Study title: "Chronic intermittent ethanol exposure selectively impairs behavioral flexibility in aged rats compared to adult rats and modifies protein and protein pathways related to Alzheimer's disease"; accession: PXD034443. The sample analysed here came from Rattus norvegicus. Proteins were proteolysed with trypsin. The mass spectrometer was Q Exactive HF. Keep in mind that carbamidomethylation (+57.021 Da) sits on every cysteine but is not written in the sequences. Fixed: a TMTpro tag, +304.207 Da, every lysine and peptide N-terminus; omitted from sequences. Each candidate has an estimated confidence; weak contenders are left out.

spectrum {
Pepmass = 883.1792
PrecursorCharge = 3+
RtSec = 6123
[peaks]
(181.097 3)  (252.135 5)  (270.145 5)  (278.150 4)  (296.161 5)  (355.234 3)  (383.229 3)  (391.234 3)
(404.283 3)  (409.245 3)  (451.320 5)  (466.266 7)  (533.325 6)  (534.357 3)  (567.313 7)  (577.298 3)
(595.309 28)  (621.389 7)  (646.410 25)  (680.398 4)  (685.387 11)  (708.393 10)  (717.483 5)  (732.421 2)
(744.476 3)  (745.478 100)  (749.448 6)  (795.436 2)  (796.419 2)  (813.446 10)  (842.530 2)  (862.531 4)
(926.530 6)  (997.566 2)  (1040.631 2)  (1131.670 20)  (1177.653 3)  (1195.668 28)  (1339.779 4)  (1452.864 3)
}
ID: VELVPPTLGEIPTAIQSM[Oxidation]K [99%]
Chemical formula: C107[13C]14H205N23[15N]4O35S
Theoretical neutral mass: 2646.5163 Da
Error: -0.2 ppm
Bond coverage: 13 of 18
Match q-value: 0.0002
From protein: ATP synthase F(0) complex subunit g, mitochondrial (Atp5mg, Q6PDU7)
Residues: 36-54
Neutral mass: 2646.516 Da
Residues the ladder does not order: P6-T7, L8-E10, P12-T13, S17-M18
Annotation:
| m/z | ion |
|---|---|
| 252.135 | internal-PTA-H2O |
| 270.145 | internal-PTA |
| 278.150 | internal-PPT-H2O |
| 296.161 | internal-PPT |
| 383.229 | internal-IPTA |
| 404.283 | b(1) |
| 409.245 | internal-PPTL |
| 451.320 | y(1) |
| 466.266 | internal-PPTLG |
| 533.325 | b(2) |
| 534.357 | y(2)-CH4SO |
| 595.309 | internal-PPTLGE |
| 621.389 | y(3)-CH4SO |
| 646.410 | b(3) |
| 685.387 | y(3) |
| 717.483 | a(4) |
| 745.478 | b(4) |
| 749.448 | y(4)-CH4SO |
| 795.436 | y(4)-H2O |
| 796.419 | y(4)-NH3 |
| 813.446 | y(4) |
| 842.530 | b(5) |
| 862.531 | y(5)-CH4SO |
| 926.530 | y(5) |
| 997.566 | y(6) |
| 1040.631 | b(7) |
| 1131.670 | y(8)-CH4SO |
| 1177.653 | y(8)-H2O |
| 1195.668 | y(8) |
| 1339.779 | b(10) |
| 1452.864 | b(11) |